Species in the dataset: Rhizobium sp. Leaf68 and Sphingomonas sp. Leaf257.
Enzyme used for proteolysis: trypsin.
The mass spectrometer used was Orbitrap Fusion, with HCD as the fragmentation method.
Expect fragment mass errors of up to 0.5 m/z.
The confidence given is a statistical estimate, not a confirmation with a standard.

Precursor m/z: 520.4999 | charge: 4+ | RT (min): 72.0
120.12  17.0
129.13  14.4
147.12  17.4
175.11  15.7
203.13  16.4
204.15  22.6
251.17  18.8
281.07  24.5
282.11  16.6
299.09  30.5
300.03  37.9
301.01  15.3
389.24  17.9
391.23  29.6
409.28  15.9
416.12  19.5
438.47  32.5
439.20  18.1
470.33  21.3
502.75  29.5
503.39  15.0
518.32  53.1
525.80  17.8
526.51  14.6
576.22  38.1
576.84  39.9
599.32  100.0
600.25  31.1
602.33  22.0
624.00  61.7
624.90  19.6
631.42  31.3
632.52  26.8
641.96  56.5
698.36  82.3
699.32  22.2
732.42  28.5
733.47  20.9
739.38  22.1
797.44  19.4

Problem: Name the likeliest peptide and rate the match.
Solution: TRPDEVVMFGAHWDAYGK
Reliability: almost certain
Not ruled out: none in contention

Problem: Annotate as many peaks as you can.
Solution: y1 (147.12); y2 (204.15); y6 (739.38); y9^2 (502.75); y10^2 (576.22); y11^2 (641.96); b4 (470.33); b5 (599.32); b5^2 (300.03); b6 (698.36); b7 (797.44); b11^2 (602.33); y1-H2O (129.13); immonium F (120.12); b5 isotope (600.25); b6 isotope (699.32)

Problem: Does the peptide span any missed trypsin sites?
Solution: None were missed.

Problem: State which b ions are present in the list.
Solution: b4, b5, b6, b7 and b11.